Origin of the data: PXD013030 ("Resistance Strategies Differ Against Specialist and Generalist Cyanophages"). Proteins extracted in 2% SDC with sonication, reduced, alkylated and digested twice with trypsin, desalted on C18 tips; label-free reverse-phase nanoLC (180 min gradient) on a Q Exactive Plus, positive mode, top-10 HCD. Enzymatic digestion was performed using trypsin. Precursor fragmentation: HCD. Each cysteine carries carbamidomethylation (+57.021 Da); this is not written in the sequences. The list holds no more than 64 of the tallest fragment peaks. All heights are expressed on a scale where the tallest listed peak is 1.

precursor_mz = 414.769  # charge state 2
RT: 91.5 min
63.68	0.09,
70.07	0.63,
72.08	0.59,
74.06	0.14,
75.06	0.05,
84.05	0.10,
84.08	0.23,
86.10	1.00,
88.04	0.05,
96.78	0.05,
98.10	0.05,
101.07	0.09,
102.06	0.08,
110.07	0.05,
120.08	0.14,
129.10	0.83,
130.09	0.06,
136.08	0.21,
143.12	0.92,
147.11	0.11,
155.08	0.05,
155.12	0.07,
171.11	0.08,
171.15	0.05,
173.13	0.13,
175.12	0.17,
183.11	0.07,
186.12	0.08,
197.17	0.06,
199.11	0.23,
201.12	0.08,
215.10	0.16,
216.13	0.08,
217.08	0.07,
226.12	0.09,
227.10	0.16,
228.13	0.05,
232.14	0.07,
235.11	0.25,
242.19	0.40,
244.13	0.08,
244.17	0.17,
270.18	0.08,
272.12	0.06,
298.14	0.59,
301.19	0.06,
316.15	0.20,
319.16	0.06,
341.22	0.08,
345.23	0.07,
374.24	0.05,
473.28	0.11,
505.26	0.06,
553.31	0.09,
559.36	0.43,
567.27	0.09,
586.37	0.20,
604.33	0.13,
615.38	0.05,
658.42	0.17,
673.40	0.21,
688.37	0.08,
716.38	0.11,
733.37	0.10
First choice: unassigned
Precursor neutral mass: 827.523 Da